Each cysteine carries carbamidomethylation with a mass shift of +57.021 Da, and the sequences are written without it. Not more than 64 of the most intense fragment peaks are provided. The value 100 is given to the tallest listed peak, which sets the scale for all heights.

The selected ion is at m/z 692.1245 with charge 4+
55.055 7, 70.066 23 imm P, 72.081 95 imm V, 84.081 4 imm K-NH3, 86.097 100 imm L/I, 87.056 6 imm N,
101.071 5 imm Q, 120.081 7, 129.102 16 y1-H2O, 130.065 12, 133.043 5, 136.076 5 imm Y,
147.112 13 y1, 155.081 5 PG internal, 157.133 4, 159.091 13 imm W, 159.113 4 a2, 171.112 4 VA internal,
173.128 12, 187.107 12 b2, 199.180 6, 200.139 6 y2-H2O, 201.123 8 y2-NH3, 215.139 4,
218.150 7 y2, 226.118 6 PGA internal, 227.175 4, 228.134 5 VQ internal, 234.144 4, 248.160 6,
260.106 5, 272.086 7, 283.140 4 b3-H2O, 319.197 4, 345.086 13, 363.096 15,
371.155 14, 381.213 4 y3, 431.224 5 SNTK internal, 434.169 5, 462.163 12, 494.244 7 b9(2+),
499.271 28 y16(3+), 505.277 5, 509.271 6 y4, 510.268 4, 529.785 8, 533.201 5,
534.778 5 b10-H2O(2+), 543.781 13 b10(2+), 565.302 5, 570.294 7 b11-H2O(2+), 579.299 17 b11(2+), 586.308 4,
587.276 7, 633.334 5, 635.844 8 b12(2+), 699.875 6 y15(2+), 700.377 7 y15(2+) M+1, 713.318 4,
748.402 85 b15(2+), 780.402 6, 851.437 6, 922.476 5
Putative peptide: VSNTKVGDWVALPGAGGGLGHLAVQYAK
Confidence in the match: 0.90
Not ruled out: none
Elemental formula: C125H197N35O36 | Theoretical neutral mass: 2764.4660 Da | Cleavages seen: 11 of 27 | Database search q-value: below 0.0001 | Order not fixed by the main ion series: V1-S2, N3-W9, G14-A15, G16-V24

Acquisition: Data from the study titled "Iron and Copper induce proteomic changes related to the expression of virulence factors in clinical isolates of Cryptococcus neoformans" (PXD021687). Taxonomy: Cryptococcus neoformans VNI. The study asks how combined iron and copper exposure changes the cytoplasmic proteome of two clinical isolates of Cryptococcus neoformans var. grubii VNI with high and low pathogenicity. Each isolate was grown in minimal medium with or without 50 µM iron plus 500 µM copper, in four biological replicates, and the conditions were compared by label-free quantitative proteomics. Sample conditions: strain: clinical isolate 2807 (VNI); material: cytoplasmic protein extract of yeast cells; medium: minimal medium. Proteolysis: trypsin. Instrument = Q Exactive HF.